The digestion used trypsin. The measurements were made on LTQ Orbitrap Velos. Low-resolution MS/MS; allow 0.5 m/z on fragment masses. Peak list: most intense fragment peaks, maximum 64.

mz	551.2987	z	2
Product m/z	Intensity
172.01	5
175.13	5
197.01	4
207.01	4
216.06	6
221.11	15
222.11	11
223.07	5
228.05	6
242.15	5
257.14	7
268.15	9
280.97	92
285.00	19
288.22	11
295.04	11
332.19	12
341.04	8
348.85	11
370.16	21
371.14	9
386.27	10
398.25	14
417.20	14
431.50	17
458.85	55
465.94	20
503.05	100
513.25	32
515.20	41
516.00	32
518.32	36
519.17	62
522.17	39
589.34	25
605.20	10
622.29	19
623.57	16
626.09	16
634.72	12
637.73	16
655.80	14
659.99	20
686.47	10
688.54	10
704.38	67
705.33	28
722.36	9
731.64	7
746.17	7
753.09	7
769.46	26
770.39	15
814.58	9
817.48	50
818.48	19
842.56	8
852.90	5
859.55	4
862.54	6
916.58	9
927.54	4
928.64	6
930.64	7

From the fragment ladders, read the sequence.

The precursor, m/z 551.2987 with charge state 2+, has neutral mass 1100.583 Da.

y ions in order from the C-terminus, measured from water plus a proton (19.018):
y1 175.13: +156.11 = R
y2 288.22: +113.09 = L/I
y3 417.20: +128.98 = E
y4 518.32: +101.12 = T
y5 589.34: +71.02 = A
y6 704.38: +115.04 = D
y7 817.48: +113.10 = L/I
y8 930.64: +113.16 = L/I
Intact peptide (MH+) less the final y ion: 170.95 = a gap, perhaps G + N

b ions, from the N-terminus, starting at a proton (1.007):
b2 172.01: +171.00 = a gap, perhaps G + N
b4 398.25: +226.24 = a gap, perhaps E + P, or L/I + L/I
b5 513.25: +115.00 = D
b ion 927.54: +414.29 = a gap, left open
From the last b ion to the whole peptide (MH+, less water): 156.04 = R

These singly charged ions give only part of the sequence: [171.00 Da]LLDATELR. Read L as L or I.

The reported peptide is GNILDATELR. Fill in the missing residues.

171.00 = GN (calculated 171.064)
The whole peptide comes to 1100.583 Da, against 1100.583 measured.

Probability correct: 99%
Interpreted peaks:
704.38 → y6+
817.48 → y7+
518.32 → y4+
513.25 → b5+
705.33 → y6+ M+1
589.34 → y5+
370.16 → a4+
465.94 → y8++
818.48 → y7+ M+1
398.25 → b4+
417.20 → y3+
288.22 → y2+
268.15 → b3-NH3+
930.64 → y8+
257.14 → a3+
172.01 → b2+
175.13 → y1+
927.54 → b9+